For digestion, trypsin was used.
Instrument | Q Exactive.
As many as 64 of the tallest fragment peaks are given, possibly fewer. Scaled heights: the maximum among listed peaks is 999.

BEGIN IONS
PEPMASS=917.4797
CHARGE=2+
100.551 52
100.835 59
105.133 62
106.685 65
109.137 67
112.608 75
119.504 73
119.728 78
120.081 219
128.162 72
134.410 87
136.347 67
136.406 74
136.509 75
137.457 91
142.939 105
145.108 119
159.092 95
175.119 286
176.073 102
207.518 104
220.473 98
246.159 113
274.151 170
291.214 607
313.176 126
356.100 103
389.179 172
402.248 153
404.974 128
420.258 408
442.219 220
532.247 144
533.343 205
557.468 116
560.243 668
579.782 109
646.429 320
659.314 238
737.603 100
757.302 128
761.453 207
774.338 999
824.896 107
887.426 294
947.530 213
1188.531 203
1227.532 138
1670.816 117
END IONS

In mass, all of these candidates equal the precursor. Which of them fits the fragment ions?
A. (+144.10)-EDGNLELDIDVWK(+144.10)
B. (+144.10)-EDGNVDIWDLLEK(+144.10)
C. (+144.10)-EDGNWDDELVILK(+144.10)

B, i.e. (+144.10)-EDGNVDIWDLLEK(+144.10). The matched b and y ions number 4 for A, 13 for B and 4 for C.

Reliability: 99%
Marked peaks:
  291.214 y1
  420.258 y2
  533.343 y3
  646.429 y4
  761.453 y5
  947.530 y6
  274.151 b1
  389.179 b2
  560.243 b4
  659.314 b5
  774.338 b6
  887.426 b7
  1188.531 b9
  402.248 y2-H2O
  757.302 b6-NH3
  246.159 a1
  532.247 a4
  159.092 Imm-W
  145.108 whole tag